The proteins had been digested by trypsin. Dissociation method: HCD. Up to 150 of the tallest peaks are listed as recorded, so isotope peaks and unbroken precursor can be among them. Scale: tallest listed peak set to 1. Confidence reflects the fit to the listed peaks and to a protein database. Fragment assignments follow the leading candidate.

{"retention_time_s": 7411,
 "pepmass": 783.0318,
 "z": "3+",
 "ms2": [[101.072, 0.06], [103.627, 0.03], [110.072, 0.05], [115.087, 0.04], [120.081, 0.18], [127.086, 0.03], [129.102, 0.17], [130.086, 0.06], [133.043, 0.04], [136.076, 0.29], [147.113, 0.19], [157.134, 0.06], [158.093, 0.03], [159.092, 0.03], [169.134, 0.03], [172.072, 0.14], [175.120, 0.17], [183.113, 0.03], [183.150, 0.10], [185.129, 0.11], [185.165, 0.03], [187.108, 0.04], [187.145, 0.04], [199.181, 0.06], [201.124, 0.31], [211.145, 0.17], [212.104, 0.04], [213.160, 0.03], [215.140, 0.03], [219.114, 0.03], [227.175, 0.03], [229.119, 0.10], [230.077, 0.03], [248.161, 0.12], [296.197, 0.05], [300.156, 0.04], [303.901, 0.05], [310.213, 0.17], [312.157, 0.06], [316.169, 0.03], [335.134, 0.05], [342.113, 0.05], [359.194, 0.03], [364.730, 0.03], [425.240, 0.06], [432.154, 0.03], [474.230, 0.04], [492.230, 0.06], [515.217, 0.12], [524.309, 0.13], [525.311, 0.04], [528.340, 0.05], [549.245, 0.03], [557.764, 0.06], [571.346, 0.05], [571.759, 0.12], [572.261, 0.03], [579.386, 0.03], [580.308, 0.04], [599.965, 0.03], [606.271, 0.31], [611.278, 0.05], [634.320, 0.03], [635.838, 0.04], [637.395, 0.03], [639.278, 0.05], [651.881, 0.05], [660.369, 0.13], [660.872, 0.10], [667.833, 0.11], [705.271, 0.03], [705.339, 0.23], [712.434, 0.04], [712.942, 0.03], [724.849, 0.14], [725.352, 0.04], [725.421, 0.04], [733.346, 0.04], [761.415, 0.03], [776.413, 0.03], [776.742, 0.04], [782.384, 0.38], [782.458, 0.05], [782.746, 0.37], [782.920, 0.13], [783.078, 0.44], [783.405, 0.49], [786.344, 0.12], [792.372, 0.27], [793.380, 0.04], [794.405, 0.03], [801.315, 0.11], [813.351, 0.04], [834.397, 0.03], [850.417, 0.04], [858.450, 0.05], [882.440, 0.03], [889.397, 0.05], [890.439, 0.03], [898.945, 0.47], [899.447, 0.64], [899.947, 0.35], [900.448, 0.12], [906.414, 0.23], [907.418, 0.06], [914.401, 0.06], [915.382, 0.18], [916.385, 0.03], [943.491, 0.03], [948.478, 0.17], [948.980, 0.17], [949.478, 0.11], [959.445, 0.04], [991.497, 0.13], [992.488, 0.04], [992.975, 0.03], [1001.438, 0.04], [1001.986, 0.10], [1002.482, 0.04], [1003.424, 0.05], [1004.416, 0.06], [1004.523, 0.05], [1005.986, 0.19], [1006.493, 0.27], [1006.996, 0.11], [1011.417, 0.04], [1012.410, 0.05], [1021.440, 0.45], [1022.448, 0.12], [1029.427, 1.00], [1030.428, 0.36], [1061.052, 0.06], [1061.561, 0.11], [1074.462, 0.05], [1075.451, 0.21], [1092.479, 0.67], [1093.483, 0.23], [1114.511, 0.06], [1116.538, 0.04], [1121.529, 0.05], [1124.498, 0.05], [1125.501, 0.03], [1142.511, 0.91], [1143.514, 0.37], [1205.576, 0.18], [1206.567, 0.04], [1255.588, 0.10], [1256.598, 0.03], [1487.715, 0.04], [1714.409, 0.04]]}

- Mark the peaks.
  147.113  y1
248.161  y2
492.230  y4
606.271  y5
705.339  y6
792.372  y7
906.414  y8
1021.440  y9
1092.479  y10
1205.576  y11
1116.538  y20^2+
229.119  b2
639.278  b6
786.344  b7
915.382  b8
1029.427  b9
515.217  b9^2+
1142.511  b10
571.759  b10^2+
1255.588  b11
129.102  y1-H2O
130.086  y1-NH3
359.194  y3-H2O
889.397  y8-NH3
1003.424  y9-H2O
1004.416  y9-NH3
1074.462  y10-H2O
1075.451  y10-NH3
312.157  b3-H2O
1011.417  b9-H2O
1012.410  b9-NH3
1124.498  b10-H2O
813.351  b15-NH3^2+
201.124  a2
611.278  a6
1001.438  a9
1114.511  a10
157.134  int. LA-CO
185.129  int. LA
187.108  int. SV
187.145  int. LT-CO
199.181  int. IL-CO
215.140  int. LT
227.175  int. IL
230.077  int. DN
300.156  int. LAD
110.072  H immonium
120.081  F immonium
572.261  b10^2+ 13C
793.380  y7 13C
907.418  y8 13C
916.385  b8 13C
1022.448  y9 13C
1030.428  b9 13C
1093.483  y10 13C
1125.501  b10-H2O 13C
1143.514  b10 13C
1256.598  b11 13C

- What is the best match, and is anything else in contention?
  DLTDGHFENILADNSVNDQ(deam)TK [probable]

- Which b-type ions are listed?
  b2, b6, b7, b8, b9, b10 and b11.

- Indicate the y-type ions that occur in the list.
  y1, y2, y4, y5, y6, y7, y8, y9, y10, y11 and y20.

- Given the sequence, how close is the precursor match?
  Theoretical m/z = 783.0277, thus error = +5.3 ppm.

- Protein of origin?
  Serpin B5 (SERPINB5, P36952), residues 138 to 158.